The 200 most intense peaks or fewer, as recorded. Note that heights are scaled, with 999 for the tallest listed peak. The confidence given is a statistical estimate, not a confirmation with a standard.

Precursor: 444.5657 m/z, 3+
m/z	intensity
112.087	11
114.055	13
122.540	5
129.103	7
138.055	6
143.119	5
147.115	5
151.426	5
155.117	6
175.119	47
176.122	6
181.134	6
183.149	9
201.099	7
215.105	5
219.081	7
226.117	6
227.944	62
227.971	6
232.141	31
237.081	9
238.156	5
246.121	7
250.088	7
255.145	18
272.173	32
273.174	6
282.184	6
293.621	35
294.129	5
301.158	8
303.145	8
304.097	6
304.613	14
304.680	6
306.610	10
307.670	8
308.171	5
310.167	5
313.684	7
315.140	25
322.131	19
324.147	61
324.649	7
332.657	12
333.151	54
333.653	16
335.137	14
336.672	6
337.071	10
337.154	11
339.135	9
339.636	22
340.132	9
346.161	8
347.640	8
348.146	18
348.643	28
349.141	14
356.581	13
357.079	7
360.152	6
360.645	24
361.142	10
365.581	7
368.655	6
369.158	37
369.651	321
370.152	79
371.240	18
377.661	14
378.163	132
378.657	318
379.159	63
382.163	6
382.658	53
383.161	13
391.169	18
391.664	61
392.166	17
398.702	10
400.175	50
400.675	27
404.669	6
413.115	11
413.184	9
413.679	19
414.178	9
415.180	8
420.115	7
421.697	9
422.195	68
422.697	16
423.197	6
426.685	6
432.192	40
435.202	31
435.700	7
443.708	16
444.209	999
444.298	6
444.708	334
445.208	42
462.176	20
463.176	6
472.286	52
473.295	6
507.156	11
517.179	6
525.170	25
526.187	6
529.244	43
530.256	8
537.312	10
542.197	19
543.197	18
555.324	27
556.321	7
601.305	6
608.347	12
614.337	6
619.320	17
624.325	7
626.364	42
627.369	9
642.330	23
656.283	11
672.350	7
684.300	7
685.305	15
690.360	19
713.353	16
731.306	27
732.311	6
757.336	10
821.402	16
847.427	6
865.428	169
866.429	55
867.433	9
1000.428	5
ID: KC[+71.0371]EPIAM[+15.9949]TVPR
Probability correct: 0.70
Not ruled out: none in contention
Assignments: y1 175.119; y2 272.173; y3 371.240; y4 472.286; y5 619.320; y5^2 310.167; y6 690.360; b2 303.145; b3 432.192; b4 529.244; b5 642.330; b6 713.353; y2-NH3 255.145; y5-CH4SO 555.324; y5-H2O 601.305; y5-H2O^2 301.158; y6-CH4SO 626.364; y6-H2O 672.350; y6-H2O^2 336.672; b5-H2O 624.325; b7-H2O^2 421.697; b7-NH3^2 422.195; a5 614.337; immonium R-NH3 112.087; y1 13C 176.122; y2 13C 273.174; b7-NH3^2 13C 422.697; b7-NH3^2 13C2 423.197; y6-CH4SO 13C 627.369

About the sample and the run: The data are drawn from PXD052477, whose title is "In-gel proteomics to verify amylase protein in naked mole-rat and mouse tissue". The study covers Mus musculus and Heterocephalus glaber. Enzyme used for proteolysis: trypsin. Acquisition: HCD on Orbitrap Exploris 480.